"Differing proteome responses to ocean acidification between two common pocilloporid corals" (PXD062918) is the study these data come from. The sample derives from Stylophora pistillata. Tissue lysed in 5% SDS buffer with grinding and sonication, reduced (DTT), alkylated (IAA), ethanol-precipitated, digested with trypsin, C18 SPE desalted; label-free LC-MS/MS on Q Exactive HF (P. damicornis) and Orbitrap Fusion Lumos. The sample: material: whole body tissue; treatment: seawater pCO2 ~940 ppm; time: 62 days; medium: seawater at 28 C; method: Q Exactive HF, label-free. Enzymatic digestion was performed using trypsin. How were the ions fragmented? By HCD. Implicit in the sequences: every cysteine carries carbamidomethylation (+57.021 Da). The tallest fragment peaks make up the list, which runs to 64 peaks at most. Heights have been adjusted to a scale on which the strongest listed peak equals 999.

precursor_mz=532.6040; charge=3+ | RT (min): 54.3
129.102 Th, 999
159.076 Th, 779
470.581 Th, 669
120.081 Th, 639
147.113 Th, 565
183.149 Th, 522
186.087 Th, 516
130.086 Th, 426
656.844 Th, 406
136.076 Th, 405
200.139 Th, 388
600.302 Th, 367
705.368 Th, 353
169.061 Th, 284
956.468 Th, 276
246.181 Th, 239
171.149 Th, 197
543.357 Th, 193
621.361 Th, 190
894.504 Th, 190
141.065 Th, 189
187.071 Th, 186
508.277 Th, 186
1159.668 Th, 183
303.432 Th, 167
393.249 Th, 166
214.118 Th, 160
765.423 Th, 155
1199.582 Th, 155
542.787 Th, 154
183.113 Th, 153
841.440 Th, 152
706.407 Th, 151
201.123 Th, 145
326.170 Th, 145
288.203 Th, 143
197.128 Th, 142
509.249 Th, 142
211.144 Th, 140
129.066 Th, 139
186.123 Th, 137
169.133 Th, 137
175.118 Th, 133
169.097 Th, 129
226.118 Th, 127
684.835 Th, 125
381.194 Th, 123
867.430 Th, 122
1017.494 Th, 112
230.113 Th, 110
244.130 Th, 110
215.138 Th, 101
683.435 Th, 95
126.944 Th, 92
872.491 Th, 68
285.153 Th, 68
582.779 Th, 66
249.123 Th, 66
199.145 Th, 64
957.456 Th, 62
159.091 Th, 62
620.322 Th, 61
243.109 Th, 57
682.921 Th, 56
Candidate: DAPIDKDGYLDFVK [secure]
PTMs: none | Theoretical neutral mass: 1594.7879 Da | Bonds covered: 11 of 13 | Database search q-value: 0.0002 | Protein match: Myosin regulatory light polypeptide 9 (MYL9, A0A2B4SH48) | Protein positions: 340-353 | Measured neutral mass: 1594.790 Da
Explained peaks:
| m/z | ion |
|---|---|
| 129.102 | y1-H2O |
| 159.076 | a2 |
| 470.581 | y12+++ |
| 120.081 | imm. F |
| 147.113 | y1 |
| 183.149 | internal PI-CO |
| 130.086 | y1-NH3 |
| 656.844 | y11++ |
| 136.076 | imm. Y |
| 600.302 | y10++ |
| 705.368 | y12++ |
| 169.061 | b2-H2O |
| 956.468 | y8 |
| 246.181 | y2 |
| 621.361 | y5 |
| 187.071 | b2 |
| 508.277 | y4 |
| 393.249 | y3 |
| 1199.582 | y10 |
| 542.787 | y9++ |
| 841.440 | y7 |
| 326.170 | internal PID |
| 197.128 | y3++ |
| 211.144 | internal PI |
| 169.097 | internal AP |
| 244.130 | internal DK |